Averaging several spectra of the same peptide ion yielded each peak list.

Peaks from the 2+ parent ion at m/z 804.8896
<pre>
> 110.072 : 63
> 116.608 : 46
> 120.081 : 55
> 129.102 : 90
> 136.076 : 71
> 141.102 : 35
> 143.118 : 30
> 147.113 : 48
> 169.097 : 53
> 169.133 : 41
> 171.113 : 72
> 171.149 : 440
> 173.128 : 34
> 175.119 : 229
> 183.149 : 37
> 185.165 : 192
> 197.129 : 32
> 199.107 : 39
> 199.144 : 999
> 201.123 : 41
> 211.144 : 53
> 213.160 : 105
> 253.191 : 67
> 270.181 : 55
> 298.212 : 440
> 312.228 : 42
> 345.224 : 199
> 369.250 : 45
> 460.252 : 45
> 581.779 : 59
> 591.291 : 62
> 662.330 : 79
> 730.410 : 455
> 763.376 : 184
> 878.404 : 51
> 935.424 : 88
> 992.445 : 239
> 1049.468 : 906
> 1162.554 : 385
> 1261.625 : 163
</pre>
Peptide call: VVVLGGGDTTM[+15.9949]DC[+57.0215]LR
Certainty: 0.60
Other contenders: other 0.40
Fragment ions: 175.119 (y1) | 199.144 (b2) | 298.212 (b3) | 171.149 (a2) | 270.181 (int VLG) | 312.228 (int VVL) | 369.250 (int VVLG)

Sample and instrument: Taxonomy: Escherichia coli. Frag. method: HCD.